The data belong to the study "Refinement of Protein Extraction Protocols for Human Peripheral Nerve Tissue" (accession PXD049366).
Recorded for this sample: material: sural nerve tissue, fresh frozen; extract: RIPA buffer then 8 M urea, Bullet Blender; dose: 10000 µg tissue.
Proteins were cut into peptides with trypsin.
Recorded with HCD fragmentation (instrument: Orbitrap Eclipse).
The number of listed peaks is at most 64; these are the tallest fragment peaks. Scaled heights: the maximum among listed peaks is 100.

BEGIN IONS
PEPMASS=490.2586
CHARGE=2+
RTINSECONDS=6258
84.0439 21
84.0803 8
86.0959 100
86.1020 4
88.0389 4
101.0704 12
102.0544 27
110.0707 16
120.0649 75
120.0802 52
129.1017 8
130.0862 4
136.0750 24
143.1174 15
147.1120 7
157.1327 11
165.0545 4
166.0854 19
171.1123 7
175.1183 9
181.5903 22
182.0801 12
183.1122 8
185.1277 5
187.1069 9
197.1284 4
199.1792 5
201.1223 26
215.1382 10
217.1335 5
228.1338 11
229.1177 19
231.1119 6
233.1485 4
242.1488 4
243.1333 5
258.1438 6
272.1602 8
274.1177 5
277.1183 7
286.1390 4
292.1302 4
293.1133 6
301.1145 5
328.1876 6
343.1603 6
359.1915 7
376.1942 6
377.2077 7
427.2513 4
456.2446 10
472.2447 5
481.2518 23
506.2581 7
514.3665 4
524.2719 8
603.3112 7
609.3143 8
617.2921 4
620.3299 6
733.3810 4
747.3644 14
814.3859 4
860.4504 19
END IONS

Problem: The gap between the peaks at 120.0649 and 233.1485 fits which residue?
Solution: The residue mass of leucine or isoleucine (L/I) is 113.0841, which matches the gap of 113.0836.

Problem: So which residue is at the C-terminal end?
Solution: Threonine (T).

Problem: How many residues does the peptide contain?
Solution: 9 residues long.

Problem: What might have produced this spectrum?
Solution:
1. LDVQFSGLT | 0.99

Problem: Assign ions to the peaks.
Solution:
84.0439  imm(Q-NH3)
86.0959  imm(L/I)
88.0389  imm(D)
101.0704  imm(Q)
102.0544  y1-H2O
120.0649  y1
120.0802  imm(F)
143.1174  int. GL-CO
171.1123  int. GL
201.1223  a2
215.1382  y2-H2O
228.1338  int. VQ
229.1177  b2
233.1485  y2
258.1438  int. SGL
272.1602  y3-H2O
274.1177  int. FSG-H2O
292.1302  int. FSG
328.1876  b3
343.1603  int. DVQ
359.1915  y4-H2O
377.2077  y4
456.2446  b4
481.2518  prec-H2O²⁺
506.2581  y5-H2O
524.2719  y5
603.3112  b5
733.3810  y7-H2O
747.3644  b7
860.4504  b8